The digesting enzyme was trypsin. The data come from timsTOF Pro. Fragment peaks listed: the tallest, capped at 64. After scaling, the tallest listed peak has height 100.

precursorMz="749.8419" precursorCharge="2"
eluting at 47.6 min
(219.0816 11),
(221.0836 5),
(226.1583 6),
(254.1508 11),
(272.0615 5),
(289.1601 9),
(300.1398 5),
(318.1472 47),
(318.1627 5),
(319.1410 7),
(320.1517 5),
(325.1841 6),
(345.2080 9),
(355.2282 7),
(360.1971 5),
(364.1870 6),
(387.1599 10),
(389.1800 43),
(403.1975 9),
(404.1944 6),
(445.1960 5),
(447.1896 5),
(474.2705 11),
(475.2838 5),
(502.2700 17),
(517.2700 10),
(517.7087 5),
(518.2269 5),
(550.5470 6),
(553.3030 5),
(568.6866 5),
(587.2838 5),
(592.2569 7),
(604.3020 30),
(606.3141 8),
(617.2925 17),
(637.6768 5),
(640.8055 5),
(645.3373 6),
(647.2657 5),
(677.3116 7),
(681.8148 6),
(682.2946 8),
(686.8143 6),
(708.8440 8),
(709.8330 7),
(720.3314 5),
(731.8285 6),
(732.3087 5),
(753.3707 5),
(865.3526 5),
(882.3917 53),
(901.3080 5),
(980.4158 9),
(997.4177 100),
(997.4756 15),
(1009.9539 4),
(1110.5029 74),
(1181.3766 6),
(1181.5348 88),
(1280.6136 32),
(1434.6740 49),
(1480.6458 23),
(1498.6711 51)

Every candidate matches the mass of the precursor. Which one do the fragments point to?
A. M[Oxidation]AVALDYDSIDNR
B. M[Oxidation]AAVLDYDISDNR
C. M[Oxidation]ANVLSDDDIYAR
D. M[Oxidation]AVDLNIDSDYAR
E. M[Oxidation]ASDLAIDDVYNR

Result: A, M[Oxidation]AVALDYDSIDNR. Matched fragment ions of the b and y series: 14 for A, 12 for B, 3 for C, 5 for D and 4 for E.

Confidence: 0.99
Labelled peaks: 289.1601 y2, 517.2700 y4, 604.3020 y5, 882.3917 y7, 997.4177 y8, 1110.5029 y9, 1181.5348 y10, 1280.6136 y11, 640.8055 y11++, 219.0816 b2, 318.1472 b3, 389.1800 b4, 502.2700 b5, 617.2925 b6, 387.1599 y3-NH3, 254.1508 b3-CH4SO, 300.1398 b3-H2O, 325.1841 b4-CH4SO, 474.2705 a5, 1498.6711 precursor